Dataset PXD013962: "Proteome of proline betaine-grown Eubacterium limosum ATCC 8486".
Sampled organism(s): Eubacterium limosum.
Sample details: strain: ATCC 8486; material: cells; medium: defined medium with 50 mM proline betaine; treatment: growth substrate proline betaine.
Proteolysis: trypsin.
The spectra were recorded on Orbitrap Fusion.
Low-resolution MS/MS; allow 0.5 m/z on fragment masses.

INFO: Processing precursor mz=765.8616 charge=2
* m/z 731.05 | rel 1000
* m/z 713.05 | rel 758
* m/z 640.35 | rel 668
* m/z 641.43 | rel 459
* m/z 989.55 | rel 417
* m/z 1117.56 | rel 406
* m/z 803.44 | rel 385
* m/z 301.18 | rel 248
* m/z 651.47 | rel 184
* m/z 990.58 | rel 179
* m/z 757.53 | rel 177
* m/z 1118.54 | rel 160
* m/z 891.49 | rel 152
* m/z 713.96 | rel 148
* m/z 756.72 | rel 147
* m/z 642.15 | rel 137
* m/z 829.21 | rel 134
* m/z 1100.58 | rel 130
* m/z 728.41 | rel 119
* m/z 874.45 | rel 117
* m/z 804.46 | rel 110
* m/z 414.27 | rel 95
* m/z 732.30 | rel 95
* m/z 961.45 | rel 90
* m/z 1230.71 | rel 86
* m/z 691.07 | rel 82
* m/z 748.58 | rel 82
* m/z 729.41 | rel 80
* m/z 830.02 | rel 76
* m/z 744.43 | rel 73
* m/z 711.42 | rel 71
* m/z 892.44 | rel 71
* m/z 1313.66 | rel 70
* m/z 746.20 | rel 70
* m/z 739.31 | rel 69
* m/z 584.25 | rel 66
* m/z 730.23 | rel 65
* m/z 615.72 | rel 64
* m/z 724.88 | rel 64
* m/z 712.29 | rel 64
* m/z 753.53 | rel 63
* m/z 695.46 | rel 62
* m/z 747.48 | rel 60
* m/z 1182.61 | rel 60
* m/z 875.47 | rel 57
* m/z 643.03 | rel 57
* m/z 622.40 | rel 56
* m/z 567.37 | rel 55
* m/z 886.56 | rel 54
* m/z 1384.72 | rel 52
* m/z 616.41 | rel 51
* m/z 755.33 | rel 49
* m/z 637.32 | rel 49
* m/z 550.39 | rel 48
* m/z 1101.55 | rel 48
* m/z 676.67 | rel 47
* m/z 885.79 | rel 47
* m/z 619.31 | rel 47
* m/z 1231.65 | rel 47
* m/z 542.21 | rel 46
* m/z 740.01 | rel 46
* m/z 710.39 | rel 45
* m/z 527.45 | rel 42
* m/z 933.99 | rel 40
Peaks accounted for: b3 = 301.18; b4 = 414.27; b5 = 542.21; y6-18 = 622.40; y6 = 640.35; y11^2 = 651.47; b6-18 = 710.39; b6-17 = 711.42; b6 = 728.41; p-18^2 = 756.72; y7 = 803.44; y7 isotope = 804.46; b7-17 = 874.45; b7-17 isotope = 875.47; b7 = 891.49; b7 isotope = 892.44; y8 = 989.55; y8 isotope = 990.58; y9-17 = 1100.58; y9-17 isotope = 1101.55; y9 = 1117.56; y9 isotope = 1118.54; b10 = 1182.61; y10 = 1230.71; y10 isotope = 1231.65; b11 = 1313.66; b12 = 1384.72
Putative peptide: NDAIQWYPGHMAK
Certainty: very strong
Competing matches: n/a
Theoretical neutral mass: 1529.7085 Da
Precursor mass error: +0.1 ppm
Backbone bonds with an ion: 9 of 12
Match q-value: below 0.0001
Order not shown by the fragments: N1-D2, P8-H10